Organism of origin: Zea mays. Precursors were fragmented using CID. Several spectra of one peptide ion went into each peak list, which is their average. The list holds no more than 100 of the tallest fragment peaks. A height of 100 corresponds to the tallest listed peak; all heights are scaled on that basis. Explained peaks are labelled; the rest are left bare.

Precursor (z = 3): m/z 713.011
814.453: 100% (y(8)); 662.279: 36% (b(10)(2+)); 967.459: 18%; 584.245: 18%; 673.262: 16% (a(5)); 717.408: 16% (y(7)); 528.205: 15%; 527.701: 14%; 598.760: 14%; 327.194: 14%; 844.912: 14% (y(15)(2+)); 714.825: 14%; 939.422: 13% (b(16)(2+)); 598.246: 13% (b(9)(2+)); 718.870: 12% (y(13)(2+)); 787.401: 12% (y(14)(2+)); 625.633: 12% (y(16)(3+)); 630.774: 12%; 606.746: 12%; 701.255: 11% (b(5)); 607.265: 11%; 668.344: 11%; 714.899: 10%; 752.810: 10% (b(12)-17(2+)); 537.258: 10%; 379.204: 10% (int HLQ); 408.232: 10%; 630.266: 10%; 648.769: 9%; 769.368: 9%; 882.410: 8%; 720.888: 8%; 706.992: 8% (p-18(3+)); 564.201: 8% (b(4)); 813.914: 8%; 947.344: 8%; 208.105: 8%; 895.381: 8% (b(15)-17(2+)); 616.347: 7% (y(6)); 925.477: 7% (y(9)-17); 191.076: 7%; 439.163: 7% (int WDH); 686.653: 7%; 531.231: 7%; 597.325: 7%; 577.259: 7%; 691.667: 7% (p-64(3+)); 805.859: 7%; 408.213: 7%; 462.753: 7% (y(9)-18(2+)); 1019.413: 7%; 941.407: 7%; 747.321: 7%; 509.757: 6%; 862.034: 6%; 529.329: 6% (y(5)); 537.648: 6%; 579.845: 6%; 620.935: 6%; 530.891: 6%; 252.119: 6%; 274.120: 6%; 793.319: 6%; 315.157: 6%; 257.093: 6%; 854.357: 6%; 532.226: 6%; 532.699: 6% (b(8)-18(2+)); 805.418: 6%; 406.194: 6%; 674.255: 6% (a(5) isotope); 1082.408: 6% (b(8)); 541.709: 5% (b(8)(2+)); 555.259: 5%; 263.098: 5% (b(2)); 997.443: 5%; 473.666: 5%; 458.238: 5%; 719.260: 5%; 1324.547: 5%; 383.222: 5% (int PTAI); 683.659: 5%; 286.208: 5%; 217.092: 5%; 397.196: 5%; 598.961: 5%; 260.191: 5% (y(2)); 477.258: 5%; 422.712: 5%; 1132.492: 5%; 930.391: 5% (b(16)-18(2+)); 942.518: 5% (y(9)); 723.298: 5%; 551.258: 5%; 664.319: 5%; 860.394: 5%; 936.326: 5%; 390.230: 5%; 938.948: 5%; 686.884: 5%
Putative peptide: FDWDHPM(ox)HLQPTSPTAIK
Reliability: 0.99
Alternative assignments: nothing close
Modifications: oxidation on M7
Formula: C97H141N25O28S
Calculated monoisotopic mass: 2136.0099 Da
Explained intensity: 43%